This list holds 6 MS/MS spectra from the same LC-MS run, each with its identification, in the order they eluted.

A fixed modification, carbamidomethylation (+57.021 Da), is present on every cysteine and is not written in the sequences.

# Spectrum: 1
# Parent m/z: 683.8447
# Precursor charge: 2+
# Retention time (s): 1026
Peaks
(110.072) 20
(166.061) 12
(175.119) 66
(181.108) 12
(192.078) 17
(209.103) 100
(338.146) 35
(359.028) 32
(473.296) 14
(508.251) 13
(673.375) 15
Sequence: AHEGLADAEAARR - firm, 99%
Modified residues: none
Observed mass: 1365.675 Da
Marked peaks: immonium H (110.072), y1 (175.119), a2 (181.108), b2 (209.103), b3 (338.146), y4 (473.296), b5 (508.251), y6 (673.375)

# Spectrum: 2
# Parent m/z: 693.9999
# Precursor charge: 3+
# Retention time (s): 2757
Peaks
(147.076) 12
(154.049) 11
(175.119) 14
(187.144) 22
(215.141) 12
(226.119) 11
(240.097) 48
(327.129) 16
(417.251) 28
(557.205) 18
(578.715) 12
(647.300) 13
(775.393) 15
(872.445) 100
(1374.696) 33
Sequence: EQSM(ox)TITGGSSLPKDDIER - good, 90%
Modified residues: oxidation on M4
Observed mass: 2078.978 Da
Marked peaks: y1 (175.119), internal TI-CO (187.144), internal TI (215.141), b2-H2O (240.097), b3-H2O (327.129), y3 (417.251), y5 (647.300), y6 (775.393), y7 (872.445), y13 (1374.696)

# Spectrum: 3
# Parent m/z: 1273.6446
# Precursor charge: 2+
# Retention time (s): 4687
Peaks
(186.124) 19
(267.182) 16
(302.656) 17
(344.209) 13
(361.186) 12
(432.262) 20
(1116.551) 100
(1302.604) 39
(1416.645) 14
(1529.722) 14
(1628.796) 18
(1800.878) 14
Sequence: GKVFNVTGDVLNGEPGETVEVTER - good, 90%
Modified residues: none
Observed mass: 2545.275 Da
Marked peaks: b2 (186.124), b3-H2O (267.182), internal VFN (361.186), b4 (432.262), y10 (1116.551), y12 (1302.604), y13 (1416.645), y14 (1529.722), y15 (1628.796), y17 (1800.878)

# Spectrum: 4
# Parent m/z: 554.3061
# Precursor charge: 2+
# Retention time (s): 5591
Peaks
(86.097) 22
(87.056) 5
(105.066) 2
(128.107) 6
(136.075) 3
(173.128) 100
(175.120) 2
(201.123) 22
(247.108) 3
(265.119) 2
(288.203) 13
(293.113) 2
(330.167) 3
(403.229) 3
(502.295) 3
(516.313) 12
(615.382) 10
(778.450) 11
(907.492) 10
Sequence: SIEYVLDRL - firm, 99%
Modified residues: none
Observed mass: 1106.598 Da
Marked peaks: immonium L/I (86.097), immonium Y (136.075), a2 (173.128), b2 (201.123), internal EY-CO (265.119), y2 (288.203), internal EY (293.113), b3 (330.167), y3 (403.229), y4 (516.313), y5 (615.382), y6 (778.450), y7 (907.492)

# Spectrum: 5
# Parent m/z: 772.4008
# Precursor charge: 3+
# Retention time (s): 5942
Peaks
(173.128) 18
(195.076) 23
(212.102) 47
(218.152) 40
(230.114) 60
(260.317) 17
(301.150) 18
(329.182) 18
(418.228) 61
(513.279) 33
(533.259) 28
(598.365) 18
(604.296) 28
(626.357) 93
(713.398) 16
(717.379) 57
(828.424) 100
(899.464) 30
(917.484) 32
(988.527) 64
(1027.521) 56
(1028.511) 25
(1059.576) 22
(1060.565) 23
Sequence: RDQLISDAQTQAASILADAEAK - firm, 99%
Modified residues: none
Observed mass: 2314.181 Da
Marked peaks: internal QT-H2O (212.102), y2 (218.152), internal QT (230.114), internal AQT (301.150), y3-H2O (329.182), y4 (418.228), b4 (513.279), y5 (533.259), y6 (604.296), b5 (626.357), b6 (713.398), y7 (717.379), b7 (828.424), b8 (899.464), y9 (917.484), y10 (988.527), b9 (1027.521), y11 (1059.576)

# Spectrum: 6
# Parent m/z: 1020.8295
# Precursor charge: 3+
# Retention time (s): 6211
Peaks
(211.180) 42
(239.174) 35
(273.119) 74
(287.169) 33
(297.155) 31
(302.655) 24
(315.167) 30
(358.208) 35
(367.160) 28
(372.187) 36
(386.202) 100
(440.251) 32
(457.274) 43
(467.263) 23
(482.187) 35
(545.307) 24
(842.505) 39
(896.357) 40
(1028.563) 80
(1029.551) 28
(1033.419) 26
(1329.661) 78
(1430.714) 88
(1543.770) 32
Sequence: AVSGGLPGPDDEIGDHLTGEDADALIEQIR - good, 90%
Modified residues: none
Observed mass: 3059.467 Da
Marked peaks: a4 (287.169), b4-H2O (297.155), b4 (315.167), internal PGPD (367.160), b5 (372.187), b6-H2O (467.263), internal PGPDD (482.187), y4 (545.307), y7 (842.505), y9 (1028.563), y12 (1329.661), y13 (1430.714), y14 (1543.770)

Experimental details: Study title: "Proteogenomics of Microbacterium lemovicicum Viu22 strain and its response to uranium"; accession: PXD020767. The sample is from Microbacterium sp. LEw-1055. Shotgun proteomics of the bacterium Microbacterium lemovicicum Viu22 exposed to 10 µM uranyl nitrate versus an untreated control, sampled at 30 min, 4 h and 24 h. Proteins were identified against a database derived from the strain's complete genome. Sample conditions: strain: Viu22. Proteins were cut into peptides with trypsin. These spectra were measured on Q Exactive HF.